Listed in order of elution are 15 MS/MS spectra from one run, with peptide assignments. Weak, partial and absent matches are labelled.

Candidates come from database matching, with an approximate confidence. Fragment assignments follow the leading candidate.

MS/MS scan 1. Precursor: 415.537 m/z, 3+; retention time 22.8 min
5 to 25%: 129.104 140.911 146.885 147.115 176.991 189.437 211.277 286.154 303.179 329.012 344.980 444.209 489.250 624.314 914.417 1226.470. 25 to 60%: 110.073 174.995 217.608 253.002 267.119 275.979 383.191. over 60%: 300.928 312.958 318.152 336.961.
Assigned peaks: none
Best match: no peptide assigned

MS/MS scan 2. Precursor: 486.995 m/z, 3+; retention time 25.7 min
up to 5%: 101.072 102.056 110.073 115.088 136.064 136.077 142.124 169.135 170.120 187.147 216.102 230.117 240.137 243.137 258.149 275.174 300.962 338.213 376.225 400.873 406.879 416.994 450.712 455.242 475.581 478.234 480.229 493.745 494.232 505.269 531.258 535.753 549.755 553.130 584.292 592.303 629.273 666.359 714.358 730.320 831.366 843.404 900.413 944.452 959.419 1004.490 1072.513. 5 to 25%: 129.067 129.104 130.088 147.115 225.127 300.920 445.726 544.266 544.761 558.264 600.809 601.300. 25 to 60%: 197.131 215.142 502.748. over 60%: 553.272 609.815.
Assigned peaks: none
Best match: no reliable match

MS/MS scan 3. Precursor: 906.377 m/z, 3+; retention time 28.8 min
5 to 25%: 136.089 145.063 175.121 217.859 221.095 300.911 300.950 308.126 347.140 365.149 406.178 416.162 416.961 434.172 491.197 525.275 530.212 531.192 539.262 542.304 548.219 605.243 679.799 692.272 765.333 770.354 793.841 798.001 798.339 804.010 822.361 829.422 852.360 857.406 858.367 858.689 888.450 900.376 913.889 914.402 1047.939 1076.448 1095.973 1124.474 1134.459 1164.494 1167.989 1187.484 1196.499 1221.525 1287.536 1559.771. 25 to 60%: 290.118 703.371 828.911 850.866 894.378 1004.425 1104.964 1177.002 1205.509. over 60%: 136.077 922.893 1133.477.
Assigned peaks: none
Best match: none found

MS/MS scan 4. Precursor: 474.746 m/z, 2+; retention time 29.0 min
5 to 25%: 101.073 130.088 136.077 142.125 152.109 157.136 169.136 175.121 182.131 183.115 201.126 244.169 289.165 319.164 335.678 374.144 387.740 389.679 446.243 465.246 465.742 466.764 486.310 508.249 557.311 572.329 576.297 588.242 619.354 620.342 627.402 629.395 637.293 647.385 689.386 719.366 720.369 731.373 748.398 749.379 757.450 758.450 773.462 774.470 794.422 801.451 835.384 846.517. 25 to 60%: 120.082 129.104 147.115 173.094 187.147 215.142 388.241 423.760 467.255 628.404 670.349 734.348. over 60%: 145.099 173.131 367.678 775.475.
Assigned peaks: y1 at 147.115 | y4 at 508.249 | y5 at 637.293 | y6 at 734.348 | y6++ at 367.678 | b2 at 215.142 | y1-H2O at 129.104 | y1-NH3 at 130.088 | y6-CH4SO at 670.349 | y6-CH4SO++ at 335.678 | a2 at 187.147 | p-H2O++ at 465.742 | internal PEM(+15.99) at 374.144 | internal PEM(+15.99)VD at 588.242
Best match: LTPEM(+15.99)VDK
Reliability: 90%
Competing matches: n/a

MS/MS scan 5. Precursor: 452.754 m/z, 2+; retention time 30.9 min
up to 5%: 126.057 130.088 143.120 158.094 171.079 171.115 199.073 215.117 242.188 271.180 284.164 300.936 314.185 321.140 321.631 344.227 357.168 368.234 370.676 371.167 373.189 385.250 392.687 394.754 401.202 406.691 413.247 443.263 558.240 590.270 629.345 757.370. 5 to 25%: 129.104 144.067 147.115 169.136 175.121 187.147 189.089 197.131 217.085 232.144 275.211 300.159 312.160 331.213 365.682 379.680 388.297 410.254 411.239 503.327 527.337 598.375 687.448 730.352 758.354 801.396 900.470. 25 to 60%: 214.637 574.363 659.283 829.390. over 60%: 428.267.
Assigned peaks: none
Best match: unknown

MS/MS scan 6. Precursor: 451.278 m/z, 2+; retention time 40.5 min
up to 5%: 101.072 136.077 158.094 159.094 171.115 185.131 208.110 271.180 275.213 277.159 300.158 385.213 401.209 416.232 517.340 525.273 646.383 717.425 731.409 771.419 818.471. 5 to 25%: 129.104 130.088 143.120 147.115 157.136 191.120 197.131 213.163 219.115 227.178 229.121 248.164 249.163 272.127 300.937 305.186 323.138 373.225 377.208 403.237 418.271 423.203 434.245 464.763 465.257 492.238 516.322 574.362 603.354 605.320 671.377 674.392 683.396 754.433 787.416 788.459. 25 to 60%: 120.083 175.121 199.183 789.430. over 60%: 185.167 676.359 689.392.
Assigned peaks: y1 at 147.115 | y5 at 574.362 | y6 at 689.392 | y7 at 788.459 | b2 at 213.163 | y1-H2O at 129.104 | y1-NH3 at 130.088 | y6-H2O at 671.377 | a2 at 185.167
Best match: LVDEGKIK
Reliability: 35%
Competing matches: LVDEGKLK 35%
Another precursor seems to contribute: ILALDTEK, 2+, precursor 451.77. Ions: b2 at 227.178 | y3 at 377.208 | y4 at 492.238 | y5 at 605.320 | y6 at 676.359

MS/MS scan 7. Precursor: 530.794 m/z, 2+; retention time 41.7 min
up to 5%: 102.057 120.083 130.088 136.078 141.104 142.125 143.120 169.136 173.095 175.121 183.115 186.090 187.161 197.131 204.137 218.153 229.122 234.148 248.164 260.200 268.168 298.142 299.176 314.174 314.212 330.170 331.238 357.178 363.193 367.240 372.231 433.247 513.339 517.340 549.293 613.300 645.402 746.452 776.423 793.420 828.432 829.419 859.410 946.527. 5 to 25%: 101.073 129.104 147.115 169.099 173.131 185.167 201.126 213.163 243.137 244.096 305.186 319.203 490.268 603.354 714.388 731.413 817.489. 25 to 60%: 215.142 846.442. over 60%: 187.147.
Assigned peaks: y1 at 147.115 | y2 at 260.200 | y6 at 731.413 | y7 at 846.442 | b2 at 215.142 | b3 at 330.170 | y1-H2O at 129.104 | y1-NH3 at 130.088 | y6-NH3 at 714.388 | y7-H2O at 828.432 | y7-NH3 at 829.419 | b2-H2O at 197.131 | a2 at 187.147 | internal LD-CO at 201.126 | internal LD at 229.122
Best match: TLDNDNKIK
Reliability: 60%
Competing matches: n/a

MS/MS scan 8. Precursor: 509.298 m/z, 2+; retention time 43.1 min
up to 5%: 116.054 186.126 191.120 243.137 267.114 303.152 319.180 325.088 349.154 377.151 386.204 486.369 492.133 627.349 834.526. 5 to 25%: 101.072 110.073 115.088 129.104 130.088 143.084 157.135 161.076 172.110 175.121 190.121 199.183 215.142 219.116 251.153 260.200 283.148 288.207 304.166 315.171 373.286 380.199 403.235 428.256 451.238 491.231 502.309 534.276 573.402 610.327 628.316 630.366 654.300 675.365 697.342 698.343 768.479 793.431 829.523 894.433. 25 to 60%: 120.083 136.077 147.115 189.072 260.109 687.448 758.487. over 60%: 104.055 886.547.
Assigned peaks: none
Best match: no reliable match

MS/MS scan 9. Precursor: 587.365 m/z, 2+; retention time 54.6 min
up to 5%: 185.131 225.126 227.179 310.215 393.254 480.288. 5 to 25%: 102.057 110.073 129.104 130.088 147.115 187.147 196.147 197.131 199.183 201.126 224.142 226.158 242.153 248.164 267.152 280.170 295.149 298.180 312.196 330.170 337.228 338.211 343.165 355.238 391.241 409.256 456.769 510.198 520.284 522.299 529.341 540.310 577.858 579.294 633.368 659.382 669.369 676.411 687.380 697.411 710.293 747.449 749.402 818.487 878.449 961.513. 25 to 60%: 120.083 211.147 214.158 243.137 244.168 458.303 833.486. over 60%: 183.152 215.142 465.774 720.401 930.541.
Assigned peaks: none
Best match: unassigned

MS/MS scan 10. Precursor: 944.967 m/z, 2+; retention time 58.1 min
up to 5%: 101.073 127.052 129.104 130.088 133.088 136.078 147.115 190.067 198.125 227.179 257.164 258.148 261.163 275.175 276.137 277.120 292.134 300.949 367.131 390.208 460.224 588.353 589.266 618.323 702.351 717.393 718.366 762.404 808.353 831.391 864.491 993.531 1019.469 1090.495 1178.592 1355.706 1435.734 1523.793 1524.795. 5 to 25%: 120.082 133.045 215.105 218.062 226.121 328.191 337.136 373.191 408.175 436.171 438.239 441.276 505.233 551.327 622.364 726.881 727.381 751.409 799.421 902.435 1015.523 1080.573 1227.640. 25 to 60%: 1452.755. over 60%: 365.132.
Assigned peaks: none
Best match: unassigned

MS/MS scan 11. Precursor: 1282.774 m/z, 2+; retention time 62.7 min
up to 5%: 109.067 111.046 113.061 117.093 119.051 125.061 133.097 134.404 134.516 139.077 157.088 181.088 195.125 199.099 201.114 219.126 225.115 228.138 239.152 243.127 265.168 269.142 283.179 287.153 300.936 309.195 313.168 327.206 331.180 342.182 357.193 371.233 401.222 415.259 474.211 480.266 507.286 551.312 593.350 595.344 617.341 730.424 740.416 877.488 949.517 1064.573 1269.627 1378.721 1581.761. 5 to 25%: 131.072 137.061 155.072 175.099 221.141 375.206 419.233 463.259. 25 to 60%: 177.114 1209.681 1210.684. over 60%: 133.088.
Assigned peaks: none
Best match: none found

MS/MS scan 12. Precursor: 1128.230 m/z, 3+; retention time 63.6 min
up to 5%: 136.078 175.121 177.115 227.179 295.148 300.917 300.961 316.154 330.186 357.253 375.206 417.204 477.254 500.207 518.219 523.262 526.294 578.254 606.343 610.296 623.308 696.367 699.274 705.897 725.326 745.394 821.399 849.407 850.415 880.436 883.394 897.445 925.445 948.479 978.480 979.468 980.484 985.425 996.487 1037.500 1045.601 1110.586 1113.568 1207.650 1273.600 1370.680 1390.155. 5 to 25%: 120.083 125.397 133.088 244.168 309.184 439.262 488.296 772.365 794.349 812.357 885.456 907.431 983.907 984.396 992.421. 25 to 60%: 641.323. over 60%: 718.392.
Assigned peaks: none
Best match: unknown

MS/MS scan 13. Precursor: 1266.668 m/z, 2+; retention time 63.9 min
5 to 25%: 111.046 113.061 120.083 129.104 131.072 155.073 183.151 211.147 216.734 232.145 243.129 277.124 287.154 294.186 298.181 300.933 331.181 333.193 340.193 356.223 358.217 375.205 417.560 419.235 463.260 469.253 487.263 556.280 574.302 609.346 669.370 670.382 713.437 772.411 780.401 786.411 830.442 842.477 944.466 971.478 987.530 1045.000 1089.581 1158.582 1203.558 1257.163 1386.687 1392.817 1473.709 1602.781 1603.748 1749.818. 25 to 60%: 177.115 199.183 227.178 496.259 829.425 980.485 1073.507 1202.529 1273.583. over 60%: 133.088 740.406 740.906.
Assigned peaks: none
Best match: no reliable match

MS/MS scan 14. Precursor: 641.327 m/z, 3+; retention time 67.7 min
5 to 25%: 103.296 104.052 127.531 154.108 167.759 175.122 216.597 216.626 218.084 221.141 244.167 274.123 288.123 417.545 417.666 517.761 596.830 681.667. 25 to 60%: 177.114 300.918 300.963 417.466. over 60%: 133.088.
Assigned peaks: none
Best match: unidentified

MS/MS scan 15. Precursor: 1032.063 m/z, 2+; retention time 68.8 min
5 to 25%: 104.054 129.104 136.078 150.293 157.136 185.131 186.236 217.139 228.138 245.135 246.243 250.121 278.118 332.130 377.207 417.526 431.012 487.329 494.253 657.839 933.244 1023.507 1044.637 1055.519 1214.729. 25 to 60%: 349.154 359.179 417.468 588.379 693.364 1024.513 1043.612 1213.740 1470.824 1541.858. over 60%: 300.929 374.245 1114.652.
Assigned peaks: y4 at 374.245 | y5 at 487.329 | y6 at 588.379 | y10 at 1043.612 | y11 at 1114.652 | y12 at 1213.740 | y14 at 1470.824 | y15 at 1541.858 | b2 at 245.135 | b3 at 359.179 | y1-H2O at 129.104 | a2 at 217.139 | internal LN at 228.138 | internal NY-CO at 250.121 | internal NY at 278.118 | internal NYA at 349.154 | imm. M at 104.054 | imm. Y at 136.078
Best match: MLNYAEQVANDLLTIGAVK
Reliability: 99%
Competing matches: n/a

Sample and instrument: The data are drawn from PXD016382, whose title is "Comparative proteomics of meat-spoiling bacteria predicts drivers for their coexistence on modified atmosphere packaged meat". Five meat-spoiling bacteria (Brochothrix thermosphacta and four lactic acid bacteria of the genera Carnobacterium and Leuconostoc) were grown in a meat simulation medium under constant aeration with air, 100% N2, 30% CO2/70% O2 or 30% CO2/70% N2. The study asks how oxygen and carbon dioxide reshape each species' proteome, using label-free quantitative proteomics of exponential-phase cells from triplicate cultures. The sample: material: bacterial cells; medium: meat simulation medium; time: exponential growth phase. The proteins had been digested by trypsin. Instrument used: Q Exactive HF-X. Fragmentation used: HCD.